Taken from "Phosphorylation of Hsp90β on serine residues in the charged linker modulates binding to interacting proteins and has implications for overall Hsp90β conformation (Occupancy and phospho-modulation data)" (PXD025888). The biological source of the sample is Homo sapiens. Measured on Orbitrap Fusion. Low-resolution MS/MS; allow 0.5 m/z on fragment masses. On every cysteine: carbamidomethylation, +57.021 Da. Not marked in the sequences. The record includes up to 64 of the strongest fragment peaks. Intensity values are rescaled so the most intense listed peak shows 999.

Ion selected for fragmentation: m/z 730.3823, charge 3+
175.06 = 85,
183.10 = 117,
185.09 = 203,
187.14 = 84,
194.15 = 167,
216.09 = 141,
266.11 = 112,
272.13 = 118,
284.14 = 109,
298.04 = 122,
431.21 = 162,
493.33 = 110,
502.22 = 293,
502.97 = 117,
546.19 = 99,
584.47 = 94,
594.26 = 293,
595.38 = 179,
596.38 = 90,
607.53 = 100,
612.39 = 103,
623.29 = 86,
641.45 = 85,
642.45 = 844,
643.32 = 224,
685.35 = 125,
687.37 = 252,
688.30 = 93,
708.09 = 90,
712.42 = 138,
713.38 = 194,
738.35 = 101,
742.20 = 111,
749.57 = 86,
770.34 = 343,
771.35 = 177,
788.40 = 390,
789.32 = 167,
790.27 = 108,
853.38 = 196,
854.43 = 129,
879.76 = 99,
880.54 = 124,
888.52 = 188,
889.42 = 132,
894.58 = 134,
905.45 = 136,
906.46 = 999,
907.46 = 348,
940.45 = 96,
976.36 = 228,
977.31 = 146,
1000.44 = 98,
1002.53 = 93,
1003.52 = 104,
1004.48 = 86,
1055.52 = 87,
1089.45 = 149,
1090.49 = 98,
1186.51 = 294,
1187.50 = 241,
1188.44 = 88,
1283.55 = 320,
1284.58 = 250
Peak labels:
ion	m/z
y(3) 2+	216.09
y(2)-H2O	266.11
y(2)	284.14
y(3)	431.21
b(10) 2+	502.22
y(4)	546.19
b(6)-H2O or y(10) 2+	594.26
b(12) 2+	607.53
b(6)	612.39
y(11) 2+	642.45
a(7)	685.35
b(7)	713.38
b(8)	770.34
b(8) 13C	771.35
y(6)	790.27
b(9)-H2O	888.52
b(9)	906.46
b(9) 13C	907.46
y(8)	976.36
y(8) 13C	977.31
b(10)	1003.52
y(9)	1089.45
y(9) 13C	1090.49
y(10)	1186.51
y(10) 13C	1187.50
y(11)	1283.55
y(11) 13C	1284.58
Top candidate: R(+10)LSSASTGK(+8)PPLSVEDDFEK(+8)
Confidence in the match: 99%
Theoretical neutral mass: 2188.1222 Da; Error: +1.3 ppm; Cleavages seen: 11 of 19